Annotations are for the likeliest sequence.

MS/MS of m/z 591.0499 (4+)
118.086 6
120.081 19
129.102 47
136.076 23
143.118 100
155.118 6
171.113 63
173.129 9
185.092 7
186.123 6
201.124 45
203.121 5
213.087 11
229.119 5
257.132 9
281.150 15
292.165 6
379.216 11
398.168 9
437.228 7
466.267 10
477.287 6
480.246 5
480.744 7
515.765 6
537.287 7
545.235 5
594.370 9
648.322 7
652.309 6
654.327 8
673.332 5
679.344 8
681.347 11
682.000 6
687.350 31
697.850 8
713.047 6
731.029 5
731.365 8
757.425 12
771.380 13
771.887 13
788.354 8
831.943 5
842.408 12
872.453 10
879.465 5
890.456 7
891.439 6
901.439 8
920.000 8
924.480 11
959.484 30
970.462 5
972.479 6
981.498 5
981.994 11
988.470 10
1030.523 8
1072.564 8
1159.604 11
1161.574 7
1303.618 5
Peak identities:
a2 143.118
b2 171.113
int IS 201.124
y18 3+ 687.350
y8 959.484
imm. Y 136.076
imm. F 120.081
y2 281.150
y6 757.425
y10 1159.604
y17 2+ 981.994
y6 2+ 379.216
int PD 213.087
y16 2+ 924.480
y4 466.267
y7 872.453
int PDGQ 398.168
int IS-CO 173.129
y19 3+ 13C 731.365
y9 1072.564
y18 2+ 1030.523
int PD-CO 185.092
int KG 186.123
y18 4+ 515.765
y1 118.086
int YK 292.165
int PDGQFK 673.332
y19 3+ 731.029
y14 2+ 831.943
y8 2+ 480.246
int PDGQF 545.235
int DI 229.119
Likeliest peptide: AVMPDGQFKDISLSDYKGKYV
Match confidence: very strong
Modifications: none
Protein: Peroxiredoxin-1 (PRDX1, Q06830)
Measured neutral mass: 2360.170 Da

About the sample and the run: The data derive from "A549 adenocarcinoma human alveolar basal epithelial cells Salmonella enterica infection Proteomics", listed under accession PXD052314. Organisms in this study: Escherichia coli and Homo sapiens. Recorded for this sample: strain: A549; material: cells. Keep in mind that nobody digested this sample with a protease before measuring it. Measured on Orbitrap Exploris 480 (HCD).